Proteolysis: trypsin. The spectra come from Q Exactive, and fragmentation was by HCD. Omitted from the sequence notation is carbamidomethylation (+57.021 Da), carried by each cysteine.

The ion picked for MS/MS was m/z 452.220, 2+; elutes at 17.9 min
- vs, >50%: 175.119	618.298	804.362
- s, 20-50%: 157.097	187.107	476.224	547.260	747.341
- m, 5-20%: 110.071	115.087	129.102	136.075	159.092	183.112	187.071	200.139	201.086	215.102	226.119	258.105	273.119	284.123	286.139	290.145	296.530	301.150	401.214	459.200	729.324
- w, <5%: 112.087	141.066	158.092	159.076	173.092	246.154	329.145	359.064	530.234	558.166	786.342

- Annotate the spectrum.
  - 112.087: imm. R-NH3
- 129.102: a2
- 157.097: b2
- 158.092: y1-NH3
- 159.076: int GE-CO
- 159.092: imm. W
- 173.092: int EA-CO
- 175.119: y1
- 187.071: int GE
- 201.086: int EA
- 273.119: y2-NH3
- 286.139: b3
- 290.145: y2
- 329.145: int GEAA
- 459.200: y3-NH3
- 476.224: y3
- 530.234: y4-NH3
- 547.260: y4
- 618.298: y5
- 729.324: b7
- 747.341: y6
- 804.362: y7

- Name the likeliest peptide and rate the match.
  - VGEAAWDR, secure

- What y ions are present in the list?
  y1, y2, y3, y4, y5, y6 and y7.

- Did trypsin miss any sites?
  None present.

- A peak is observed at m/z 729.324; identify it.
  What appears at m/z 729.324 is b7, namely the first 7 residues (VGEAAWD), charge 1+.